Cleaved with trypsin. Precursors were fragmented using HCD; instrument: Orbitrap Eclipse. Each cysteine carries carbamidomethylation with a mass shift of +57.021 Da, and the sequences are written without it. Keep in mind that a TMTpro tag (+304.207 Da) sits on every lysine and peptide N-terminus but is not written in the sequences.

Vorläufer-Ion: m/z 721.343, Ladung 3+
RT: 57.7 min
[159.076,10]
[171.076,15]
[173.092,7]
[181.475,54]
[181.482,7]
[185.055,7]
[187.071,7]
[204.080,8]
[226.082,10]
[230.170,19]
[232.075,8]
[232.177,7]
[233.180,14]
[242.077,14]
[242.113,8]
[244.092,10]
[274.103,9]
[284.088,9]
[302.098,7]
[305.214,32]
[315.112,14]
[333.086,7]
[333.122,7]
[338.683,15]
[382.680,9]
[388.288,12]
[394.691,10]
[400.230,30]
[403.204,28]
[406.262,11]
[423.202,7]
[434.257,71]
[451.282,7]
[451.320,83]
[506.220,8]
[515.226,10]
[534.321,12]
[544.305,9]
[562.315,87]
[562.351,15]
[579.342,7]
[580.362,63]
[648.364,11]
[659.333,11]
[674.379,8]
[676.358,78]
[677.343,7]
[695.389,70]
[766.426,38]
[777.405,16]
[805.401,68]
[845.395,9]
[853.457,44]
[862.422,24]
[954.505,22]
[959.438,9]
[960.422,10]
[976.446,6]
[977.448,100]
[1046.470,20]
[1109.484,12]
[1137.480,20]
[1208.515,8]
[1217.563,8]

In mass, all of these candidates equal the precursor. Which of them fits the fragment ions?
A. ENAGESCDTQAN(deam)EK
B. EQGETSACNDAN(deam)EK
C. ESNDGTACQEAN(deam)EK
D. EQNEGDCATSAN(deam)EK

The answer is D, EQNEGDCATSAN(deam)EK.

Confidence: confident, 99%
Peak annotations:
int. SA 159.08
int. AT 173.09
int. EG 187.07
int. CA-CO 204.08
int. NE-H2O 226.08
int. CA 232.08
int. NE 244.09
int. SAN(deam) 274.10
int. EGD-H2O 284.09
int. EGD 302.10
intact tag 305.21
int. CAT-H2O 315.11
int. GDC 333.09
int. CAT 333.12
a1 406.26
b1 434.26
y1 451.32
a2 534.32
b2-H2O 544.31
b2 562.32
y2-H2O 562.35
y2 580.36
a3 648.36
b3-NH3 659.33
b3 676.36
y3 695.39
y4 766.43
a4 777.41
b4 805.40
b5-NH3 845.40
y5 853.46
b5 862.42
y6 954.51
b6-H2O 959.44
b6-NH3 960.42
b6 977.45
a7 1109.48
b7 1137.48
b8 1208.52